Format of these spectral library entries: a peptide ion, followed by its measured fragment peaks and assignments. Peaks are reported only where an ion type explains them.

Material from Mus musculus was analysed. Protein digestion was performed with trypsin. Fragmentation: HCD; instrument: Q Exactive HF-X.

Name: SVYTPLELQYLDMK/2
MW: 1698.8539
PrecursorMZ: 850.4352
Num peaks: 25
129.10 39 y1-H2O
136.08 100 Imm-Y
159.11 50 a2
187.11 36 b2
211.14 13 internal PL
237.12 17 internal YT-CO
265.12 26 internal YT
278.15 15 y2
340.19 12 internal PLE
350.17 19 b3
392.18 6 internal YLD
393.18 11 y3
451.22 9 b4
506.26 6 y4
581.33 8 internal PLELQ
625.33 18 y10++
669.32 11 y5
744.40 8 internal PLELQY
748.37 8 y12-H2O++
797.38 8 y6
910.47 14 y7
1039.51 14 y8
1152.59 8 y9
1249.65 44 y10
1350.70 8 y11
Posterior probability: 0.99

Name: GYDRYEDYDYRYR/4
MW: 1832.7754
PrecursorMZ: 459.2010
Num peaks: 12
136.08 100 Imm-Y
175.12 14 y1
193.10 45 a2
320.66 3 y4-NH3++
329.18 90 y4++
338.18 5 y2
386.69 2 y5++
468.22 18 y6++
525.74 7 y7++
538.57 25 y11+++
755.35 4 y5-NH3
899.35 1 b7
Posterior probability: 0.99

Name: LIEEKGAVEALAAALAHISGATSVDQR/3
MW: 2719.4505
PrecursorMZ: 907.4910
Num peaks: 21
199.18 42 a2
227.18 30 b2
228.13 15 internal GAV
259.09 15 internal EE
303.18 91 y2
338.21 40 b3-H2O
356.22 20 b3
485.27 18 b4
585.80 17 y11++
612.85 19 b12++
648.36 15 b13++
832.44 16 y17-NH3++
833.41 25 y8
920.44 100 y9
1026.04 28 y21++
1033.53 51 y10
1054.56 52 y22++
1118.60 19 y23++
1170.59 52 y11
1209.63 14 b25++
1241.62 32 y12
Posterior probability: 0.99

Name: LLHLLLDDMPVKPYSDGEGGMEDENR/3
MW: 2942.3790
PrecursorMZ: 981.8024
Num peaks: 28
223.15 10 internal LH-CO
251.15 27 internal LH
289.16 10 y2
325.22 30 internal PVK
346.22 13 b3-H2O
364.23 94 b3
418.20 17 y3
449.32 11 a4
477.32 45 b4
533.23 8 y4
562.41 7 a5
590.40 31 b5
703.49 18 b6
778.30 26 y14++
818.53 8 b7
842.34 20 y15++
850.34 7 y7
907.36 28 y8
933.55 26 b8
1005.93 24 y18++
1064.59 31 b9
1093.42 40 y10
1120.96 16 y20++
1177.50 38 y21++
1234.04 39 y22++
1290.59 30 y23++
1555.60 100 y14
1683.69 8 y15
Posterior probability: 0.99

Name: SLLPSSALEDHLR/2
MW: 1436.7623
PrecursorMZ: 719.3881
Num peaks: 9
173.13 57 a2
175.12 50 y1
201.12 100 b2
425.26 21 y3
540.29 11 y4
562.79 84 y10++
940.48 17 y8
1027.51 19 y9
1124.57 72 y10
Posterior probability: 0.99